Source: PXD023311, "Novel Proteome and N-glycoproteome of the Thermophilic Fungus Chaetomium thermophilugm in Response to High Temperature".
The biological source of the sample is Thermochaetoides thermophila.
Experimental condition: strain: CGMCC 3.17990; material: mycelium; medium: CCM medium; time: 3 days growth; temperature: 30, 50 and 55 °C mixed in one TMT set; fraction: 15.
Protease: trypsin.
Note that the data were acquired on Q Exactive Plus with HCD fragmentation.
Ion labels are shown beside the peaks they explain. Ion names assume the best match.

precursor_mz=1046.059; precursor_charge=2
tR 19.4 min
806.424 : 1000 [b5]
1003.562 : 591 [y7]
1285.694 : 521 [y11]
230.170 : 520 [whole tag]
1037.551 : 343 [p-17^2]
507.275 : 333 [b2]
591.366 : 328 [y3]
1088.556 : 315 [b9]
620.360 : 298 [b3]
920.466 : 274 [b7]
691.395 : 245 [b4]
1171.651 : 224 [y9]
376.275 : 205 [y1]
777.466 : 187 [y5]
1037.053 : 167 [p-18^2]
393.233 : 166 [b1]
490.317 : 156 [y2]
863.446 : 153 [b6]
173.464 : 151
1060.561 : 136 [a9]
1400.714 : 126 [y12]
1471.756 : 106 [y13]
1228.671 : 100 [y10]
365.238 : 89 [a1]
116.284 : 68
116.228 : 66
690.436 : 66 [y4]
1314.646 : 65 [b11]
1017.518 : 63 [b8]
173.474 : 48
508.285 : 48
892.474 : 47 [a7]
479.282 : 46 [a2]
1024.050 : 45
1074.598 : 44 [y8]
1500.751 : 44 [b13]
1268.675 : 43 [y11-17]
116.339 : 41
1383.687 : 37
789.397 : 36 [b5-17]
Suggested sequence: [+229.1629]-YNLAN[+0.9840]GGPAPESVTNK[+229.1629] (99%)
Modified residues: a TMT 6/10/11-plex tag on the N-terminus, deamidation on N5 and a TMT 6/10/11-plex tag on K16
Molecular formula: C86[13C]8H149N21[15N]2O30
Intensity explained: 93%
Backbone bonds with an ion: 14 of 15
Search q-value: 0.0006
From protein: Phosphoglucomutase (CTHT_0010310, G0S0K2)
Organism: Chaetomium thermophilum
Residues the ladder does not order: P10-E11